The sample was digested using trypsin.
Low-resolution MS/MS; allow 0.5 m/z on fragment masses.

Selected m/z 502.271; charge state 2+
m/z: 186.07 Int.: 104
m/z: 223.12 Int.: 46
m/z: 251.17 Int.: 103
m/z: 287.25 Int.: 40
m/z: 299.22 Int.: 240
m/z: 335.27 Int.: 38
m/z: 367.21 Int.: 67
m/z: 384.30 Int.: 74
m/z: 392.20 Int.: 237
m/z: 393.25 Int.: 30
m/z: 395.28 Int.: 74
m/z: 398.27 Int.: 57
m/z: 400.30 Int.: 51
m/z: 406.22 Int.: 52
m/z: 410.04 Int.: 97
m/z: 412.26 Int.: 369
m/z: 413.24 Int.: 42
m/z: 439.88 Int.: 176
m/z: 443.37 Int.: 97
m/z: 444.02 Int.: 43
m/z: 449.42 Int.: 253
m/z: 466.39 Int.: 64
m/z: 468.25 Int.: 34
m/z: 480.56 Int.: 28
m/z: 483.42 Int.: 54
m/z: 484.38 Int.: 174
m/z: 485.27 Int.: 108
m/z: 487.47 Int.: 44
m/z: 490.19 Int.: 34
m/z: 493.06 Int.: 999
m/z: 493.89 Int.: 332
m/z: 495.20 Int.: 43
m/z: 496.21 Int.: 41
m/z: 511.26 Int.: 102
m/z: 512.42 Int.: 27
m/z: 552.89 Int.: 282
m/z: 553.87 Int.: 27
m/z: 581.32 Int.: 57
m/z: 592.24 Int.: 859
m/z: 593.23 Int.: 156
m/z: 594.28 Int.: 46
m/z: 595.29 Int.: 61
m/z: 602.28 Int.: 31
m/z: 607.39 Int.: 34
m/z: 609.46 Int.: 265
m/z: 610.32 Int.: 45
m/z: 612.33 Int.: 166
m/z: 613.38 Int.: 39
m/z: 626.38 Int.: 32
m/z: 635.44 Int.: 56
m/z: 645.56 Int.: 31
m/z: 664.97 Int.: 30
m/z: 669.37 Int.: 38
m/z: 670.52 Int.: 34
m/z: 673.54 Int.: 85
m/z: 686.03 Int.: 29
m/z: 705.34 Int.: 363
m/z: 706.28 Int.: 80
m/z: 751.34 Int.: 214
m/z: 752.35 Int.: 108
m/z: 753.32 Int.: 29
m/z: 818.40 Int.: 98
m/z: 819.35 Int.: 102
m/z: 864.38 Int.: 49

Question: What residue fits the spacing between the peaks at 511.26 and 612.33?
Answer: It works out to 101.07, which fits threonine (T) (residue mass 101.05).

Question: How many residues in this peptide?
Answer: Peptide length = 9 residues.

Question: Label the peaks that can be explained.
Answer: 392.20: y3 +GC[Carbamidomethyl]R; 592.24: y5 +VT; 705.34: y6 +I; 818.40: y7 +L; 410.04: y7²⁺; 186.07: b2 +AN; 299.22: b3 +L; 412.26: b4 +I; 511.26: b5 +V; 612.33: b6 +T; 669.37: b7 +G; 395.28: b4-NH3; 595.29: b6-NH3; 393.25: y3+i; 413.24: b4+i; 512.42: b5+i; 593.23: y5+i; 613.38: b6+i; 706.28: y6+i

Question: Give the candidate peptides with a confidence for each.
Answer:
1. ANLIVTGC[Carbamidomethyl]R [confident]

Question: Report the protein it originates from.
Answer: UspA domain-containing protein (A0A8W8MXG7), residues 114 to 122 (shared; other genes: 2).

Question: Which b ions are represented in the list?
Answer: b2, b3, b4, b5, b6 and b7.

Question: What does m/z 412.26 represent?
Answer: m/z 412.26, ion b4, the first 4 residues (ANLI), charge 1+.